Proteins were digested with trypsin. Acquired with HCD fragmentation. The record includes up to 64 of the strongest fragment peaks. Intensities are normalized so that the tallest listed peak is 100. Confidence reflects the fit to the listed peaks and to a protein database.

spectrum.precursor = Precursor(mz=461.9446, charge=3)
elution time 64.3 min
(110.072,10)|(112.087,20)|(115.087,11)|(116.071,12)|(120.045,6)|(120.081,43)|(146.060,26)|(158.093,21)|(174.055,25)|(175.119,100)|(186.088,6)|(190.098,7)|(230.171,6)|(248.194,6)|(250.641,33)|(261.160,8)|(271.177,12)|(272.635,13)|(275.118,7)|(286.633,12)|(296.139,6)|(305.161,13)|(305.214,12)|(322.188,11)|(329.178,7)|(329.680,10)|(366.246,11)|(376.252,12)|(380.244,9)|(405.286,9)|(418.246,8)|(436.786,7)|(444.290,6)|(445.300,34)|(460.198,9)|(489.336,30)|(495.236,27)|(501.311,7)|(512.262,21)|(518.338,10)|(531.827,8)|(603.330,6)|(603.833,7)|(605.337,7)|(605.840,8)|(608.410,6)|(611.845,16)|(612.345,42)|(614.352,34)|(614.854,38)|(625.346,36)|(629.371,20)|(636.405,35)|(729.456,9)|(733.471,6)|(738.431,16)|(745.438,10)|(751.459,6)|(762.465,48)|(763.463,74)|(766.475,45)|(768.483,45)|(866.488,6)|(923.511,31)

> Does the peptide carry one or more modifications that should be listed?
The answer is yes: a TMTpro tag on the N-terminus and oxidation to kynurenine on W6.

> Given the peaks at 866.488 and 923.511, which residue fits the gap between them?
Gap 57.023: glycine (G), residue mass 57.021.

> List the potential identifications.
[TMTpro]-RGQILW[Trp->Kynurenin]FR, very likely

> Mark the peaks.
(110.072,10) [none]|(112.087,20) [Imm-R-NH3]|(115.087,11) [none]|(116.071,12) [none]|(120.045,6) [none]|(120.081,43) [Imm-F]|(146.060,26) [none]|(158.093,21) [y1-NH3]|(174.055,25) [none]|(175.119,100) [y1]|(186.088,6) [none]|(190.098,7) [none]|(230.171,6) [none]|(248.194,6) [none]|(250.641,33) [none]|(261.160,8) [none]|(271.177,12) [none]|(272.635,13) [none]|(275.118,7) [none]|(286.633,12) [none]|(296.139,6) [none]|(305.161,13) [y2-NH3]|(305.214,12) [whole tag]|(322.188,11) [y2]|(329.178,7) [none]|(329.680,10) [none]|(366.246,11) [none]|(376.252,12) [none]|(380.244,9) [b4²⁺]|(405.286,9) [none]|(418.246,8) [none]|(436.786,7) [b5²⁺]|(444.290,6) [none]|(445.300,34) [none]|(460.198,9) [none]|(489.336,30) [none]|(495.236,27) [y3-NH3]|(501.311,7) [b2-NH3]|(512.262,21) [y3]|(518.338,10) [b2]|(531.827,8) [b6²⁺]|(603.330,6) [none]|(603.833,7) [none]|(605.337,7) [none]|(605.840,8) [none]|(608.410,6) [none]|(611.845,16) [none]|(612.345,42) [none]|(614.352,34) [none]|(614.854,38) [none]|(625.346,36) [y4]|(629.371,20) [b3-NH3]|(636.405,35) [none]|(729.456,9) [none]|(733.471,6) [none]|(738.431,16) [y5]|(745.438,10) [none]|(751.459,6) [none]|(762.465,48) [none]|(763.463,74) [none]|(766.475,45) [none]|(768.483,45) [none]|(866.488,6) [y6]|(923.511,31) [y7]

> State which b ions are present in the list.
b2, b4, b5 and b6.

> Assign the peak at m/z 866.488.
The identity of the m/z 866.488 peak is y6: the last 6 residues (QILWFR), charge 1+.